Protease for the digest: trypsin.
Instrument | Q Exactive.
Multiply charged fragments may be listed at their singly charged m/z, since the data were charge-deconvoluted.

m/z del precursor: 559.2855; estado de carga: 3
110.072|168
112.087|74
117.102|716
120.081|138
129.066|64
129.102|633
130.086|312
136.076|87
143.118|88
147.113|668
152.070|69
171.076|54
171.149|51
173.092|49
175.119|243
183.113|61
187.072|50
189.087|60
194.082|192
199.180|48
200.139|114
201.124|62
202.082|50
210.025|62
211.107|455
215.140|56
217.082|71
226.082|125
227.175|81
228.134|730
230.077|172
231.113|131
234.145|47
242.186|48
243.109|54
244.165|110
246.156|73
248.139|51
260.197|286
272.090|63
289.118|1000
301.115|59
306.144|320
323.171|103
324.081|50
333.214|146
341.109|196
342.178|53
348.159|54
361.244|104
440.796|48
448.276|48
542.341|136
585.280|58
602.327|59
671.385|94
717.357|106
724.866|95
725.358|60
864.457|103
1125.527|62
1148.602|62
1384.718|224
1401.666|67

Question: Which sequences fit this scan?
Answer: VQNDAGARPTM(+15.99)ASTLK (prob. 99%)

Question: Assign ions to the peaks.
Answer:
147.113 y1
260.197 y2
361.244 y3
448.276 y4
864.457 y8
1148.602 y11
724.866 y14++
228.134 b2
342.178 b3
129.102 y1-H2O
130.086 y1-NH3
242.186 y2-H2O
1384.718 y14-CH4SO
211.107 b2-NH3
200.139 a2
301.115 internal NDA
112.087 imm(R-NH3)

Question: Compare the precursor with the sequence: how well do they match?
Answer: The m/z calculates to 559.2859, so the error is -0.7 ppm.